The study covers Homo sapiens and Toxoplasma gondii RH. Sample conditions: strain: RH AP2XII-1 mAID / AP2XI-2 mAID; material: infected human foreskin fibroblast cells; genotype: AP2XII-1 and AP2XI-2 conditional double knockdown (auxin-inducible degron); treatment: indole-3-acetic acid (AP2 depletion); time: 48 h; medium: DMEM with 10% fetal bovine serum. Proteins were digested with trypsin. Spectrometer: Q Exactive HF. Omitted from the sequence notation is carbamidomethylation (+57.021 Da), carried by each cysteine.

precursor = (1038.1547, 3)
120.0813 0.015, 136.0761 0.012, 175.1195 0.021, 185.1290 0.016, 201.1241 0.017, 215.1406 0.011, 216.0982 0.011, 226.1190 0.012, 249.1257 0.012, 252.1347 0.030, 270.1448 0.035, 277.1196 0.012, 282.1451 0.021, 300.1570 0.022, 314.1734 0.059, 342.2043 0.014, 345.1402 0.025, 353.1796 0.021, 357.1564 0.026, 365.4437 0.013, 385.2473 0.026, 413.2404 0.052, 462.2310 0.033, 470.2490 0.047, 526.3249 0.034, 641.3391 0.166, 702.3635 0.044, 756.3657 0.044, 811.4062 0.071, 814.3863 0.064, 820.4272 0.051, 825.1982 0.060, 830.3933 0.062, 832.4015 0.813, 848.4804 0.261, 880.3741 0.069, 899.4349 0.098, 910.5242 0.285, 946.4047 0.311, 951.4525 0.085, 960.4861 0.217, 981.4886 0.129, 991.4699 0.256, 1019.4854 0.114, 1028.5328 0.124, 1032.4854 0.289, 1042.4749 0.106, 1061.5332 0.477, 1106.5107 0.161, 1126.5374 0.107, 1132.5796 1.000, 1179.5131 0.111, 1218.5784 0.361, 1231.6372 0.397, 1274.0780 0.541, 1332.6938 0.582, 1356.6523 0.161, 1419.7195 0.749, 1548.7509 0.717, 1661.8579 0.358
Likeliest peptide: [Acetyl]-AAPATLSTFETSHAGCLHSVEFDFFATR
Chance of being right: 0.90
Elemental formula: C139H202N36O44S; Calculated mass: 3111.4396 Da; Mass error: +0.8 ppm; Explained intensity: 15%; Backbone bonds with an ion: 10 of 27; Organism: Toxoplasma gondii; Neutral mass: 3111.442 Da
Fragment annotation:
1218.58 y10
1032.49 y8
991.47 b19++
641.34 y5
1356.65 b13
1179.51 y20++
756.37 y6
282.15 b3
353.18 b4
175.12 y1
120.08 Imm-F